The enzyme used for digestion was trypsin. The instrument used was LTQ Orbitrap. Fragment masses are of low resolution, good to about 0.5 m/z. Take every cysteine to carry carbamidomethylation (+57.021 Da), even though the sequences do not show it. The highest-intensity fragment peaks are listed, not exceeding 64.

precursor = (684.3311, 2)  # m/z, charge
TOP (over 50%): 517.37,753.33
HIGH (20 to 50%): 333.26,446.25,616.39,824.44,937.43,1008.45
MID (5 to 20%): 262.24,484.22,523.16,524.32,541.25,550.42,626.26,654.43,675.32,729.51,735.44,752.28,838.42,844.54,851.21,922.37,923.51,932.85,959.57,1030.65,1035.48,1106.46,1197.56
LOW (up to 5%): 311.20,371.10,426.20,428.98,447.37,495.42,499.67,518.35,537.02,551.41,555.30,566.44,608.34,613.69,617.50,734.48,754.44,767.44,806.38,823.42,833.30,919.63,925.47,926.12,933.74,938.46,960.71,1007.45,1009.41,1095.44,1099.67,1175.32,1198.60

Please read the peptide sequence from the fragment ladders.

Precursor m/z 684.3311 at 2+ works out to 1366.648 Da neutral mass.

Take water plus a proton (19.018) as the start and read the y series from the C-terminus:
y2 262.24: +243.22 = a gap (could be D + K/Q, or E + N, or G + W, or R + S, in either order)
y3 333.26: +71.02 = A
y4 446.25: +112.99 = L/I
y5 517.37: +71.12 = A
y6 616.39: +99.02 = V
y7 729.51: +113.12 = L/I
y8 844.54: +115.03 = D
y9 959.57: +115.03 = D
y10 1030.65: +71.08 = A
y? 1197.56: +166.91 = an unassigned stretch
Whole peptide (MH+) minus the last y ion: 170.09 = a gap (could be A + V, or G + L/I, in either order)

For the b series, read from the N-terminus and start from a proton (1.007):
b? 524.32: +523.31 = an unassigned stretch
b? 752.28: +227.96 = a gap (could be D + L/I, or E + V, or M + P, or N + N, in either order)
b? 922.37: +170.09 = a gap (could be A + V, or G + L/I, in either order)
b? 1035.48: +113.11 = L/I
b? 1106.46: +70.98 = A
Interval from the last b ion to the full peptide (MH+ less H2O): 243.18 = a gap (could be D + K/Q, or E + N, or G + W, or R + S, in either order)

So far the sequence reads [gap 170.09][gap 166.91]ADDLVALA[gap 243.22], with masses in place of the unread parts. Mass does not tell L from I, so L stands for either.

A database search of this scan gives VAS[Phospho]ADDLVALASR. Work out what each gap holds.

Gap 170.09 -> VA (170.106)
Gap 166.91 -> S[Phospho] (166.998)
Gap 243.22 -> SR (243.133)
Calculated mass 1366.649 Da; observed 1366.648 Da.

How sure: secure, 99%
Annotated peaks:
262.24,y2 +SR
333.26,y3 +A
446.25,y4 +L
517.37,y5 +A
616.39,y6 +V
729.51,y7 +L
844.54,y8 +D
959.57,y9 +D
1030.65,y10 +A
1197.56,y11 +S[Phospho]
524.32,b5
752.28,b7 +DL
922.37,b9 +VA
1035.48,b10 +L
1106.46,b11 +A
1099.67,y11-H3PO4
550.42,y11-H3PO4++
311.20,b4-H3PO4
426.20,b5-H3PO4
541.25,b6-H3PO4
654.43,b7-H3PO4
753.33,b8-H3PO4
833.30,b8-H2O
824.44,b9-H3PO4
937.43,b10-H3PO4
1008.45,b11-H3PO4
823.42,a8
675.32,parent-H2O++
447.37,y4 isotope
518.35,y5 isotope
617.50,y6 isotope
754.44,b8-H3PO4 isotope
938.46,b10-H3PO4 isotope
960.71,y9 isotope
1009.41,b11-H3PO4 isotope
1198.60,y11 isotope